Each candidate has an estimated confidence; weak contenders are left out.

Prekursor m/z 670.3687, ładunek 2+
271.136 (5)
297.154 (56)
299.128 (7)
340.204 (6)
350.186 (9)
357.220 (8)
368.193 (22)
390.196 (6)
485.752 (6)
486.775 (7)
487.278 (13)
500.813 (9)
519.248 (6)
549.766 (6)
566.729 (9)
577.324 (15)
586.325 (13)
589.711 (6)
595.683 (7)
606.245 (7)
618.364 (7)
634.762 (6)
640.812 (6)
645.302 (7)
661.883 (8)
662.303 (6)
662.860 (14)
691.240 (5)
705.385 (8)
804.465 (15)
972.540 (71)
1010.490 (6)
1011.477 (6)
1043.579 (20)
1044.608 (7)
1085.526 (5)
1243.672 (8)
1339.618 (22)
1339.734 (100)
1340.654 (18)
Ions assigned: 705.385 y7 | 804.465 y8 +V | 972.540 y10 +PA | 486.775 y10 2+ | 1043.579 y11 +A | 586.325 y12 2+ +Q | 297.154 b3 +PAQ | 368.193 b4 +A | 577.324 y12-H2O 2+ | 350.186 b4-H2O | 519.248 b6-NH3 | 1339.734 precursor
Proposed sequence: PAQAPAVTVTAGTR
Match confidence: highly likely, 90%
Alternatives: none
Modified residues: none
Molecular formula: C57H98N18O19
Share of listed intensity explained: 60%
Cleavages seen: 5 of 13
Taxon: Caulobacter vibrioides

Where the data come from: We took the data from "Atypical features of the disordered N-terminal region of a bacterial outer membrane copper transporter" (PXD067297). Organism(s): Caulobacter vibrioides NA1000. Recorded for this sample: strain: NA1000; medium: PYE. enzyme=trypsin. Measured on timsTOF Pro.